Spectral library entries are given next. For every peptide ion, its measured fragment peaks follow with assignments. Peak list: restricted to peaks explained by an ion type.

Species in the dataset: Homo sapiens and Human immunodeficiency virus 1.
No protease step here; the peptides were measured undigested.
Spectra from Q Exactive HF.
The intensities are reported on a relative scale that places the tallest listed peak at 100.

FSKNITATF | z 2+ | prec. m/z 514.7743
-----
74.060, int 28 imm T
84.081, int 15 imm K-NH3
86.096, int 54 imm L/I
120.080, int 79 imm F
145.097, int 6 internal TA-CO
166.086, int 100 y1
173.092, int 19 internal TA
200.139, int 3 internal NI-CO
207.112, int 12 a2
228.134, int 3 internal NI
235.107, int 6 b2
249.123, int 11 y2-H2O
267.133, int 48 y2
320.160, int 8 y3-H2O
421.207, int 4 y4-H2O
423.229, int 3 b8-H2O++
477.245, int 3 b4
590.328, int 5 b5
663.379, int 7 a6
673.365, int 6 b6-H2O
691.375, int 4 b6
744.402, int 7 b7-H2O
762.412, int 9 b7
776.429, int 4 y7-H2O
863.459, int 10 b8
-----
Estimated confidence: firm, 99%

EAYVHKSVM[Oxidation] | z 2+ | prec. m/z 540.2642
-----
84.044, int 14 imm E-H2O
84.081, int 100 imm K-NH3
102.055, int 9 a1
110.071, int 19 imm H
136.075, int 43 imm Y
166.053, int 27 y1
173.092, int 15 a2
183.076, int 8 b2-H2O
201.087, int 19 b2
201.123, int 7 y2-CH4SO
265.121, int 4 y2
309.155, int 6 y5++
346.139, int 10 b3-H2O
364.149, int 12 b3
480.248, int 17 y4
553.308, int 7 y5-CH4SO
617.306, int 62 y5
710.361, int 4 b6-H2O
716.374, int 29 y6
879.437, int 29 y7
886.474, int 4 y8-CH4SO
896.458, int 4 b8-H2O
950.472, int 8 y8
-----
Estimated confidence: firm, 99%

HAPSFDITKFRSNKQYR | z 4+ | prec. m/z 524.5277
-----
157.097, int 2 internal PS-CO
181.108, int 10 a2
185.092, int 3 internal PS
209.103, int 24 b2
393.187, int 4 b4
447.187, int 8 internal PSFD
540.255, int 3 b5
655.282, int 16 b6
768.366, int 3 b7
1209.646, int 2 y9-NH3
1226.672, int 31 y9
1310.694, int 7 y10-NH3
1327.719, int 70 y10
1440.803, int 34 y11
1555.829, int 28 y12
1702.899, int 31 y13
1771.922, int 4 y14-H2O
1789.929, int 41 y14
1868.959, int 8 y15-H2O
1886.978, int 75 y15
1958.020, int 8 y16
2095.078, int 100 precursor
-----
Estimated confidence: firm, 99%